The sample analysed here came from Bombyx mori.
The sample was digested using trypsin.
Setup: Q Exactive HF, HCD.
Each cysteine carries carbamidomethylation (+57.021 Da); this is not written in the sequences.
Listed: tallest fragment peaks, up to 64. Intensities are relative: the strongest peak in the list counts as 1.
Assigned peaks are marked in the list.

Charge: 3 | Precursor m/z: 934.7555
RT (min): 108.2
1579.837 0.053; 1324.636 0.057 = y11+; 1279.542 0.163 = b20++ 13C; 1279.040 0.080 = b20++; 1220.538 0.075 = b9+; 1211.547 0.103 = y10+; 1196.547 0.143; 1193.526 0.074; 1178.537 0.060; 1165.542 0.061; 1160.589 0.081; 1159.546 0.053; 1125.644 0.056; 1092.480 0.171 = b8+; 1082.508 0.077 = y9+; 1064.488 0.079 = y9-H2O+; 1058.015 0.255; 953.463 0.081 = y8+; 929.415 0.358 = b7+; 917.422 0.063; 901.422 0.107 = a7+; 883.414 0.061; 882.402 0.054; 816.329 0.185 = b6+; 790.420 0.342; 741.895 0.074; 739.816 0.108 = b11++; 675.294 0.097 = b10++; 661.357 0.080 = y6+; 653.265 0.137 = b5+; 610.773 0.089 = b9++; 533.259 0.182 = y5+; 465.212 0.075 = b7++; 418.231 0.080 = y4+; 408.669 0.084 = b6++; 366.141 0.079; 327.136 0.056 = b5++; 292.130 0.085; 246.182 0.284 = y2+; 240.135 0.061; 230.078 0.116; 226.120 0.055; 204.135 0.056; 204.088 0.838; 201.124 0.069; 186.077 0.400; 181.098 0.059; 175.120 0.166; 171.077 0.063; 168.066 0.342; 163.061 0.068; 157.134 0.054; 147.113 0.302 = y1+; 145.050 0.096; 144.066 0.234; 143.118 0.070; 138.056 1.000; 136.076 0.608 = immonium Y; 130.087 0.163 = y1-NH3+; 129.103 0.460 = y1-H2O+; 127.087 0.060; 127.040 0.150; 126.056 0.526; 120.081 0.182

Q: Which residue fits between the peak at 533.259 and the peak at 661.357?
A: Spacing 128.098 -> lysine (K), residue mass 128.095.

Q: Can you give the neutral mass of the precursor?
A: That works out to 2801.245 Da: (m/z − 1.00728) × 3.

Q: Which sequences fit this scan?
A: HRDEDYIYQEELEEYEKN(+0.98)GDVK
Confidence: very strong

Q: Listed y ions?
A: y1, y2, y4, y5, y6, y8, y9, y10 and y11.

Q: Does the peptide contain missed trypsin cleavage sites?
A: Yes, 2: after R2 and K17.